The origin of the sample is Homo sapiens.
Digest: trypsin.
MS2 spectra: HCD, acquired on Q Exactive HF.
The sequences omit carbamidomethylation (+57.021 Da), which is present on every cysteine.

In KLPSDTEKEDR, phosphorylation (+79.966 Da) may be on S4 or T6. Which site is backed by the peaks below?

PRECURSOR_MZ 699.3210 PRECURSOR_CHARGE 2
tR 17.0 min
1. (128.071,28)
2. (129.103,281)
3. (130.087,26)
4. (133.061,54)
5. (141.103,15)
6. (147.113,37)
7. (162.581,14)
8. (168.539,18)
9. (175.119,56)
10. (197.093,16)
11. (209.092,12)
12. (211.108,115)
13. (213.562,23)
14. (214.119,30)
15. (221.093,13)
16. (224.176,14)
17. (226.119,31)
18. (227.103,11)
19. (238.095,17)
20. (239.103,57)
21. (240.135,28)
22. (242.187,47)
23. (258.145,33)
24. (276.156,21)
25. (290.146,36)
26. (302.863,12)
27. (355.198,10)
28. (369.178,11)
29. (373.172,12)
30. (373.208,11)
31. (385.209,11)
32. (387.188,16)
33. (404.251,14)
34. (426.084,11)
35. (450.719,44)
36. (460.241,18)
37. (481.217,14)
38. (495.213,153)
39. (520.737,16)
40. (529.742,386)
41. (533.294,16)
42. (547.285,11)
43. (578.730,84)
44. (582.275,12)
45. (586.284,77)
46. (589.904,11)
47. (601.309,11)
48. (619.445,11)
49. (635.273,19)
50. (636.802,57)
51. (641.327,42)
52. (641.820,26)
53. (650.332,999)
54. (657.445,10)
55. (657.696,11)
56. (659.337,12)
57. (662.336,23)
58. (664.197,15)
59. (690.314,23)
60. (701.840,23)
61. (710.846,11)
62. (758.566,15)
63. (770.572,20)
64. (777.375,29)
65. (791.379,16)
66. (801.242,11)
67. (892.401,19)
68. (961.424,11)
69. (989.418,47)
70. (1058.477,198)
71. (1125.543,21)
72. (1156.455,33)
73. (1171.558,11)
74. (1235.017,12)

The fragment evidence, y6 at 777.375 and y7 at 892.401, agrees with S4 but not with T6. The site is S4: KLPS[Phospho]DTEKEDR.

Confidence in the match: 0.99
Peak annotations: 650.332 = prec-H3PO4(2+), 529.742 = y9-H3PO4(2+), 1058.477 = y9-H3PO4, 578.730 = y9(2+), 586.284 = y10-H3PO4(2+), 175.119 = y1, 242.187 = b2, 290.146 = y2, 258.145 = internal-EK, 1156.455 = y9, 777.375 = y6, 240.135 = internal-EK-H2O, 690.314 = prec-H2O(2+), 1125.543 = b10-H3PO4, 635.273 = y10(2+), 892.401 = y7, 387.188 = internal-EKE, 224.176 = b2-H2O, 373.172 = internal-KED, 1171.558 = y10-H3PO4, 369.178 = internal-EKE-H2O, 547.285 = y4